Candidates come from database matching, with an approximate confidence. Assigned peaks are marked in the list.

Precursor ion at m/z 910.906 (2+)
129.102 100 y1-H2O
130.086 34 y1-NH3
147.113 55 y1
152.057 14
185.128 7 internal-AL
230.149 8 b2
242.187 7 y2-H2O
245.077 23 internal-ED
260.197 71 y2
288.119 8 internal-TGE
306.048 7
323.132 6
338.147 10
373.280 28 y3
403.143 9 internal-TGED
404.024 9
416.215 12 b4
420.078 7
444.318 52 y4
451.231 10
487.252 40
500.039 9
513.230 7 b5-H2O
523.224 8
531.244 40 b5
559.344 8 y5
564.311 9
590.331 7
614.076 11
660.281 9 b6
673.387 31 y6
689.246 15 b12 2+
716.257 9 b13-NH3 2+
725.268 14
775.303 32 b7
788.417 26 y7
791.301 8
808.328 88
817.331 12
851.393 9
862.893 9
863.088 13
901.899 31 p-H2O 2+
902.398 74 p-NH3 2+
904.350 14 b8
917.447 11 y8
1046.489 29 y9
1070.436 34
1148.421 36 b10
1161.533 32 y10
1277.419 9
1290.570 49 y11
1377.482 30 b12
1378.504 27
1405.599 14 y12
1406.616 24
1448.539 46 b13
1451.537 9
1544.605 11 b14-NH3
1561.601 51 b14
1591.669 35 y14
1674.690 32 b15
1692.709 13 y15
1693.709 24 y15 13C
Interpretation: KTGEDEDEEDNDALLK
Posterior probability: 0.99
Modified residues: none
Elemental formula: C73H117N19O35
Intensity explained: 74%
Cleavages seen: 14 of 15
From protein: THO complex subunit 1 (THOC1, Q96FV9)
Position in protein: 541-556
Protein's organism: Homo sapiens
Measured neutral mass: 1819.797 Da
Order not shown by the fragments: G3-E4

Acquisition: The origin of the sample is Homo sapiens. Fragmentation used: HCD.